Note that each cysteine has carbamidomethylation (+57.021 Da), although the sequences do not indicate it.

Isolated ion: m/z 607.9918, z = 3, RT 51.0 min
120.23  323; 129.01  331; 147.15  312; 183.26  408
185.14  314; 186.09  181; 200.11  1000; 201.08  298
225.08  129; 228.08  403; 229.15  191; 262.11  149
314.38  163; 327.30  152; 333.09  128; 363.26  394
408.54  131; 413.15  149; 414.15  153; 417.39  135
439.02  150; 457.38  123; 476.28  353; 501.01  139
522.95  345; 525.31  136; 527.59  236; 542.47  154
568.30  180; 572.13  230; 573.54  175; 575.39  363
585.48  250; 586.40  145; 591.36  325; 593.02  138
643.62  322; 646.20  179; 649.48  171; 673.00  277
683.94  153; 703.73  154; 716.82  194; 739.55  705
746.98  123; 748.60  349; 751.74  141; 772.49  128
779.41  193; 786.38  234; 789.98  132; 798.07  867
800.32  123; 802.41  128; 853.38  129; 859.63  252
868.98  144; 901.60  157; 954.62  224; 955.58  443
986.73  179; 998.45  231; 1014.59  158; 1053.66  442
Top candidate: NLVEGQKVSYEVLTDK
Estimated probability: 0.99
Alternatives: none close
Formula: C80H132N20O28 | Calculated mass: 1820.9520 Da | Share of listed intensity explained: 39% | Bond coverage: 12 of 15 | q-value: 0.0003 | Protein: Cold-shock protein (cspA, A0A1S1P6F4) | Measured neutral mass: 1820.954 Da | Order taken from the database: N1-L2, G5-Q6, Y10-E11
Labelled peaks: [(200.11, "a2"), (798.07, "y14++"), (955.58, "b9"), (1053.66, "y9"), (228.08, "b2"), (363.26, "y3"), (575.39, "y5"), (476.28, "y4"), (748.60, "y13++"), (591.36, "y10++"), (147.15, "y1"), (527.59, "y9++"), (954.62, "y8"), (683.94, "y12++"), (327.30, "b3"), (262.11, "y2")]

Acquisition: The material is from Methylorubrum extorquens PA1. Recorded for this sample: strain: PA1; material: bacterial cells. Protease: trypsin. MS/MS on Orbitrap Fusion, fragmentation by HCD. Fragment masses are of low resolution, good to about 0.5 m/z.